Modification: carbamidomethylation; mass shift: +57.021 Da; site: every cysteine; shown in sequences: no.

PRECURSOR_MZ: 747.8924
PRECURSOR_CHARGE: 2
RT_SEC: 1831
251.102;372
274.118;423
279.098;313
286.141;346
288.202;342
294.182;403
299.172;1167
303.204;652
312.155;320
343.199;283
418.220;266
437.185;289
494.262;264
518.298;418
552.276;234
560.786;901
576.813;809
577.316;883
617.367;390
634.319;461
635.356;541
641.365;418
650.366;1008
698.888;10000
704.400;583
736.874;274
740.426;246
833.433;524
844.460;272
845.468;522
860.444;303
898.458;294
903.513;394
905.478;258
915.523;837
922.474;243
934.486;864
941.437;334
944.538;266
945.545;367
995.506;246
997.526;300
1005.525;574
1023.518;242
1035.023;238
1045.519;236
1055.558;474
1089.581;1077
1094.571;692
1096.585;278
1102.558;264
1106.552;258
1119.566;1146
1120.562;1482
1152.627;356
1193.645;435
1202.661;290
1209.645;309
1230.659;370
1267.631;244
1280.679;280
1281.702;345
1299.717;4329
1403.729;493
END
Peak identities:
y(2): 288.202
y(5): 617.367
y(8): 915.523
y(11): 1230.659
Peptide: TYDSLGLQTLDLR - fairly high, 90%
Modified residues: none
Molecular formula: C65H107N17O23
Theoretical neutral mass: 1493.7726 Da
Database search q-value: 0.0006
Protein's organism: Myxococcus xanthus
Observed mass: 1493.770 Da
Stretches of unproven order: T1-Y2, D3-L5, G6-Q8, T9-D11, L12-R13
Another precursor seems to contribute: VPPLGESITEAVVGK/2 at m/z 748.42, with b(3) 294.182, y(3) 303.204, y(9) 903.513, y(11) 1089.581, b(11) 1094.571, b(12) 1193.645, y(12) 1202.661, y(13) 1299.717

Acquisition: The specimen is from Myxococcus xanthus DK 1622. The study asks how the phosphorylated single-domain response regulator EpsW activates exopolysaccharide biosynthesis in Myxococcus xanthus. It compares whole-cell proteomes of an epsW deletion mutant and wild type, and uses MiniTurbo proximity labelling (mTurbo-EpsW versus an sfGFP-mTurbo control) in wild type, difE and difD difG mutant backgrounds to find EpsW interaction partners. Sample conditions: strain: DK1622 background; material: cells. Proteolysis was carried out with trypsin. The measurements used Orbitrap Exploris 480 as the mass spectrometer and HCD for fragmentation.